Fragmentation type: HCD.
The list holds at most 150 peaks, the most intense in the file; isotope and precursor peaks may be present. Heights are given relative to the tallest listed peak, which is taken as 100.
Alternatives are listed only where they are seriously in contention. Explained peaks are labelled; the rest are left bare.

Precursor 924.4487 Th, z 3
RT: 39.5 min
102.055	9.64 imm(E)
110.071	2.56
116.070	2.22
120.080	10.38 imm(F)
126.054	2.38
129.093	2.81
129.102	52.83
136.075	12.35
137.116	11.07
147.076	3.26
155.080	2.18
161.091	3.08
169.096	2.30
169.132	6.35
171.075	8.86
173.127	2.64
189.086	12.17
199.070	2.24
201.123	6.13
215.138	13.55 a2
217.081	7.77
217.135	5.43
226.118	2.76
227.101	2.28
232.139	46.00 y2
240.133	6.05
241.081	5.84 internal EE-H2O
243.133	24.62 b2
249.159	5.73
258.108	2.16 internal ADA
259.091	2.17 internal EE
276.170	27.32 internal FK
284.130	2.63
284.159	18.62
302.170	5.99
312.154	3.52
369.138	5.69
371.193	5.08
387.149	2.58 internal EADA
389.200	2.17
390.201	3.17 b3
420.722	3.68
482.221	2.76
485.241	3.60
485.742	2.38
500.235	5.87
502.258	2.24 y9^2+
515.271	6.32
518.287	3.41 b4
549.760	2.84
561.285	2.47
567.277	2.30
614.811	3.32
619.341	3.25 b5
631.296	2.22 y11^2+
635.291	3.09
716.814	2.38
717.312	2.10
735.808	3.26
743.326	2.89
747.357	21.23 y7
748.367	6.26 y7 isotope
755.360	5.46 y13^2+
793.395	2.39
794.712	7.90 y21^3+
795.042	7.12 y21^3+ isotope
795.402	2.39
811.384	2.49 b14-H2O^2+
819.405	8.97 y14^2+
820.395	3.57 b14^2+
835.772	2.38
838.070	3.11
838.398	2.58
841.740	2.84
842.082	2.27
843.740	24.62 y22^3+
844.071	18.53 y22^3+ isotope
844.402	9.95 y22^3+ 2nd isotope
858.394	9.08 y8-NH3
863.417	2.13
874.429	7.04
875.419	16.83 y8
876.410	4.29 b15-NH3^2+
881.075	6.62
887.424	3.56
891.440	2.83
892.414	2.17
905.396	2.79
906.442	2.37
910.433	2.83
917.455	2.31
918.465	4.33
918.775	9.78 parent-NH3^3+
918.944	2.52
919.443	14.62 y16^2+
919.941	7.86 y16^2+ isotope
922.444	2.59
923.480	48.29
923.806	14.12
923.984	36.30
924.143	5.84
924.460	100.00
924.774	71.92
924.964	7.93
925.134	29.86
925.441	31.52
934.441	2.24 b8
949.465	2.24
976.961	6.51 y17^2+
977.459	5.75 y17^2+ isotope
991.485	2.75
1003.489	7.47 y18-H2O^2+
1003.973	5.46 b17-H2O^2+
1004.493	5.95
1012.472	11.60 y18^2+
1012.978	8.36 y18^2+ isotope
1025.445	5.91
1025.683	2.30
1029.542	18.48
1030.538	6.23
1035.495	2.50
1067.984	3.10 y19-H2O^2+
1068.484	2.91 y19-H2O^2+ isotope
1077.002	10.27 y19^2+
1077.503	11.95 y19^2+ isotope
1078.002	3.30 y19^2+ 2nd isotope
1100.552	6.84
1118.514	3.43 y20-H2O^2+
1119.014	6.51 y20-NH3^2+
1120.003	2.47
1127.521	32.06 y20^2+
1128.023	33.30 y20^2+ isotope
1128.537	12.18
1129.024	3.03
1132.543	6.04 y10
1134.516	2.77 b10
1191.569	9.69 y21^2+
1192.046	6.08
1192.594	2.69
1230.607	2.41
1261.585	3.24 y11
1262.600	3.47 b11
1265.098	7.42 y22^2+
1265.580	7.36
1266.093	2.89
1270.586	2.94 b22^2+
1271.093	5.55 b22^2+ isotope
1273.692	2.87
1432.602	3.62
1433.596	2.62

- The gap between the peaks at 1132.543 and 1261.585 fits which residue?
  The spacing of 129.042 matches glutamate (E), whose residue mass is 129.043.

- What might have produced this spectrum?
  IEFKTEADAEKTFEEKQGTEIDGR
Confidence: very high, 99%